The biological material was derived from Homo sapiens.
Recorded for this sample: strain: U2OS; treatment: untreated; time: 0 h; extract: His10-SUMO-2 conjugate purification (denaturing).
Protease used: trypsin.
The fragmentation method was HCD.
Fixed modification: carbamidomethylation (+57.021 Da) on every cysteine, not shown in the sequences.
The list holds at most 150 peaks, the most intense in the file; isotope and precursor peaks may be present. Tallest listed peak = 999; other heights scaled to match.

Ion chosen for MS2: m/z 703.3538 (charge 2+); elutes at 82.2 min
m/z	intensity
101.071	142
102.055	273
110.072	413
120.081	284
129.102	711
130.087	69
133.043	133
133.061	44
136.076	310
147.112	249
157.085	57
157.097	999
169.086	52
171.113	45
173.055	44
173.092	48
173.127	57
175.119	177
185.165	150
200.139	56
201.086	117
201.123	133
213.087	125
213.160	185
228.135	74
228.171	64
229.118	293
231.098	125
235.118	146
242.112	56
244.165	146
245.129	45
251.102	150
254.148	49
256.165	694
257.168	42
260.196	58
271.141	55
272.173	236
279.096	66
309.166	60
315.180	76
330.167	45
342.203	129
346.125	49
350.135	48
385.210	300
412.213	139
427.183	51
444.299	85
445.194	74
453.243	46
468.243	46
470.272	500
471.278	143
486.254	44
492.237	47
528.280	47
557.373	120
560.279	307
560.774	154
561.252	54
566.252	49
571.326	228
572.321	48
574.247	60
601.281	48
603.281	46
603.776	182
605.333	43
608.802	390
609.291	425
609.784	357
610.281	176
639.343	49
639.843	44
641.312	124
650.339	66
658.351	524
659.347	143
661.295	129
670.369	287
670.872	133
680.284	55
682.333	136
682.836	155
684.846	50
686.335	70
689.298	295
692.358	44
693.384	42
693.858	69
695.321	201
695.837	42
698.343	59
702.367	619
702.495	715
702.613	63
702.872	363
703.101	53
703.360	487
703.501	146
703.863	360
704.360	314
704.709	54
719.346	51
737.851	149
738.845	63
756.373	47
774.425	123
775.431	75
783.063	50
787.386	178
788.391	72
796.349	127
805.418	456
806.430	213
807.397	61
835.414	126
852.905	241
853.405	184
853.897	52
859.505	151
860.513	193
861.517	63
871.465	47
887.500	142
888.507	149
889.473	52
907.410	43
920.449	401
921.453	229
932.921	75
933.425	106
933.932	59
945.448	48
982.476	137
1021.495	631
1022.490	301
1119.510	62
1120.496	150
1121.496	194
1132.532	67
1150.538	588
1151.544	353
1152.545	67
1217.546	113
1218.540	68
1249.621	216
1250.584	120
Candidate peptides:
1) (+43.01)-LVETDFSTPTPR | secure
Modifications: carbamylation on the N-terminus | Theoretical neutral mass: 1404.6885 Da | Cleavages seen: 10 of 11 | Species: Homo sapiens | Order not shown by the fragments: P9-T10
Assigned peaks: 157.10 b(1); 129.10 a(1); 256.17 b(2); 1021.50 y(9); 1150.54 y(10); 658.35 y(6); 470.27 y(4); 805.42 y(7); 920.45 y(8); 1151.54 y(10) 13C; 1022.49 y(9) 13C; 385.21 b(3); 120.08 immonium F; 102.06 immonium E; 272.17 y(2); 921.45 y(8) 13C; 571.33 y(5); 175.12 y(1); 471.28 y(4) 13C; 445.19 internal-VETD; 1132.53 y(10)-18; 1152.55 y(10) 13C2; 228.17 a(2); 346.13 internal-ETD; 601.28 b(5); 350.14 internal-DFS; 468.24 b(4)-18; 453.24 y(4)-17; 330.17 internal-VET; 486.25 b(4); 257.17 b(2) 13C